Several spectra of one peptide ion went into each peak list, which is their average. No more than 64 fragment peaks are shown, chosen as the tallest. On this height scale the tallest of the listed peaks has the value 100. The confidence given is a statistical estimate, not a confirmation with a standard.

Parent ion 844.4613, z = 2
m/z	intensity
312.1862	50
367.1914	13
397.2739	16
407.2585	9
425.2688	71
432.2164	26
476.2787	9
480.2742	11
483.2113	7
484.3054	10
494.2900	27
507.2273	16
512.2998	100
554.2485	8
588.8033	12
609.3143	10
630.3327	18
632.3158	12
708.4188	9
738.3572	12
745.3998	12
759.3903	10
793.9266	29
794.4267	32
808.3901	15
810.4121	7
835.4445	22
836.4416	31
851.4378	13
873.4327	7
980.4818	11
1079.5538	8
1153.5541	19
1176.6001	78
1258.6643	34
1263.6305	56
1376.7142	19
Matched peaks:
367.1914: y3 +GYK
480.2742: y4 +I
609.3143: y5 +E
738.3572: y6 +E
851.4378: y7 +L
980.4818: y8 +E
1079.5538: y9 +V
1176.6001: y10 +P
588.8033: y10²⁺
1263.6305: y11 +S
632.3158: y11²⁺
1376.7142: y12 +L
745.3998: y13²⁺ +I
793.9266: y14²⁺ +P
312.1862: b3 +TPI
425.2688: b4 +L
512.2998: b5 +S
708.4188: b7 +PV
407.2585: b4-H2O
494.2900: b5-H2O
397.2739: a4
484.3054: a5
835.4445: precursor-H2O²⁺
794.4267: y14²⁺ 13C
Top candidate: TPILSPVELEEIGYK
Confidence in the match: 99%
Alternative assignments: n/a
PTMs: none | Calculated mass: 1686.9080 Da | Share of listed intensity explained: 76% | Order not shown by the fragments: G13-K15

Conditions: Species of origin: Zea mays. Fragmentation used: CID.